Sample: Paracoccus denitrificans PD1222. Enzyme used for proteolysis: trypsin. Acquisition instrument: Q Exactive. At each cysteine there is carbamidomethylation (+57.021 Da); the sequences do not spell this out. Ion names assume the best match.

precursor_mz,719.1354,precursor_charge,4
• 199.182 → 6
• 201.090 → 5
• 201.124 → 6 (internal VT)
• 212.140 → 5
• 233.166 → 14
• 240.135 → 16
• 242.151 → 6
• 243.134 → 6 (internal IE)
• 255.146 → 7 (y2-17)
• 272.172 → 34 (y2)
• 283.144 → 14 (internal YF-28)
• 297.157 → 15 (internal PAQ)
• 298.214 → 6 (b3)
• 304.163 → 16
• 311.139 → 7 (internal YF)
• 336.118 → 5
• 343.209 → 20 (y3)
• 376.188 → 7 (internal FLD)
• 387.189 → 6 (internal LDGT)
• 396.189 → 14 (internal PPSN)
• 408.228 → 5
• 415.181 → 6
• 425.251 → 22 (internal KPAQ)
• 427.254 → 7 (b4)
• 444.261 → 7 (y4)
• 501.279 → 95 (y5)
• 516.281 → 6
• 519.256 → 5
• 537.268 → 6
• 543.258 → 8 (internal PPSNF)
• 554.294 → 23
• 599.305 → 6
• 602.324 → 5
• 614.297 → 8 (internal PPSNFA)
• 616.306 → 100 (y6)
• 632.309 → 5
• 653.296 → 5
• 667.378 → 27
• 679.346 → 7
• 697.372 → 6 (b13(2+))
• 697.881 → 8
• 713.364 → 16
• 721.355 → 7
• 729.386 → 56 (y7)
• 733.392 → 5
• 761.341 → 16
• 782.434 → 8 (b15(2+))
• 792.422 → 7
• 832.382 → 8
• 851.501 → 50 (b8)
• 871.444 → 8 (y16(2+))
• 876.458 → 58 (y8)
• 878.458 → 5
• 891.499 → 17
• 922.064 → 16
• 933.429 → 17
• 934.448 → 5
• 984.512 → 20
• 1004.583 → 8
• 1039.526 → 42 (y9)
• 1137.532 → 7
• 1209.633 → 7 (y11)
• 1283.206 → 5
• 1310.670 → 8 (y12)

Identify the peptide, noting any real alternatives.
AIIEKPAQPPSNFAVTGLYFLDGTAPR (confidence 0.99)